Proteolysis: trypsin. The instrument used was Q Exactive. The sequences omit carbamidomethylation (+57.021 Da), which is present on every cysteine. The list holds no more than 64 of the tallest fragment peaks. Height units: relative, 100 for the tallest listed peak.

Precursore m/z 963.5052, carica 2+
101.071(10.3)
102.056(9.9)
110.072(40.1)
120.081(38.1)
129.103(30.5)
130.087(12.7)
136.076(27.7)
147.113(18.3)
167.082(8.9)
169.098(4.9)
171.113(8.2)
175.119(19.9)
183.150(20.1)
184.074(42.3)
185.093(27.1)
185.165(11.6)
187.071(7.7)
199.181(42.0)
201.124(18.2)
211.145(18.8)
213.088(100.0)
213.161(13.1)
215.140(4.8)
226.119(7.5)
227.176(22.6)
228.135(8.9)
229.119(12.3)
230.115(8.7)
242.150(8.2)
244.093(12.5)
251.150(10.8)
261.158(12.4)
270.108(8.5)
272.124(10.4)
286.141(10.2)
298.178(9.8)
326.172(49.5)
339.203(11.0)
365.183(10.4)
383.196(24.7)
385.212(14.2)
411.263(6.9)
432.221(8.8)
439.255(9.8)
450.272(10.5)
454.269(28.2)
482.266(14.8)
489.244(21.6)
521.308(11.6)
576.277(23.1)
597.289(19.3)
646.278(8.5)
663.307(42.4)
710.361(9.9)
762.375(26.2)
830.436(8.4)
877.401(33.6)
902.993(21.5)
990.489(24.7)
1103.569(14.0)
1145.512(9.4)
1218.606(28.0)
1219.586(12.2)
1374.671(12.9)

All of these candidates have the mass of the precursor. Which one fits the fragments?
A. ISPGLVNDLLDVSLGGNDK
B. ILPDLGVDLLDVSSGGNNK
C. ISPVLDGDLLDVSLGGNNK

ILPDLGVDLLDVSSGGNNK, listed as B.

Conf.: 90%
Explained peaks: 147.113: y1 +K, 261.158: y2 +N, 432.221: y4 +GN, 489.244: y5 +G, 576.277: y6 +S, 663.307: y7 +S, 762.375: y8 +V, 877.401: y9 +D, 990.489: y10 +L, 1103.569: y11 +L, 1218.606: y12 +D, 1374.671: y14 +GV, 227.176: b2 +IL, 439.255: b4 +PD, 129.103: y1-H2O, 130.087: y1-NH3, 646.278: y7-NH3, 199.181: a2, 411.263: a4, 272.124: internal-GVD, 286.141: internal-DLG, 326.172: internal-LPD, 383.196: internal-PDLG, 385.212: internal-DLGV, 597.289: internal-PDLGVD